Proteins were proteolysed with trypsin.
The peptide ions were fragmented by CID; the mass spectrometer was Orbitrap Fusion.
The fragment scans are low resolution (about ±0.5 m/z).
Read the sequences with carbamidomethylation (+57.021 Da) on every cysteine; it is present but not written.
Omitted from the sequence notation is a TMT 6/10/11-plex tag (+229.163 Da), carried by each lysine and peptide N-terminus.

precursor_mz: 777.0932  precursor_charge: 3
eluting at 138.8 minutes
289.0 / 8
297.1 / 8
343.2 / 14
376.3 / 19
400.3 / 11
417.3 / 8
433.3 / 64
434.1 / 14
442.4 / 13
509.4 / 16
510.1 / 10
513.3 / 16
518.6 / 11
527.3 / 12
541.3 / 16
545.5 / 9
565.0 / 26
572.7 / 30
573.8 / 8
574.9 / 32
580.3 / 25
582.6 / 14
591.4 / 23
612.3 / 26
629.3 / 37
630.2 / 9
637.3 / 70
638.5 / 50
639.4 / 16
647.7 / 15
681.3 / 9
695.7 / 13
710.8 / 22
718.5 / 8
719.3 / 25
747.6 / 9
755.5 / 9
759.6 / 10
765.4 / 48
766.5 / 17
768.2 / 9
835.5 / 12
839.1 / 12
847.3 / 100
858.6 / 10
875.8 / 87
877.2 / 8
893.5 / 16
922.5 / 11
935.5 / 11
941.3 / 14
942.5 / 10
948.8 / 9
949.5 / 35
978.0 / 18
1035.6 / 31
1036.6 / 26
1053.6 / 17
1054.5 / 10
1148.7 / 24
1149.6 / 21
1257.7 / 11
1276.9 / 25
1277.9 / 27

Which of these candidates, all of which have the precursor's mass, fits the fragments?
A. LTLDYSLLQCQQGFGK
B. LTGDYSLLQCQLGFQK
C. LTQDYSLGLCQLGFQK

Answer: A, LTLDYSLLQCQQGFGK. Ion matches (b and y): 17 for A, 3 for B and 5 for C.

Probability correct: 99%
Fragment matches:
mz,ion
847.3,b12++
875.8,b13++
637.3,y4
433.3,y2
765.4,y5
574.9,b8++
1035.6,b7
580.3,y3
1276.9,b9
1148.7,b8
591.4,y8++
1149.6,b8 isotope
376.3,y1
1053.6,y7
766.5,y5 isotope
893.5,y6
434.1,y2 isotope
343.2,b1
835.5,b5
527.3,y7++
922.5,b6
1054.5,y7 isotope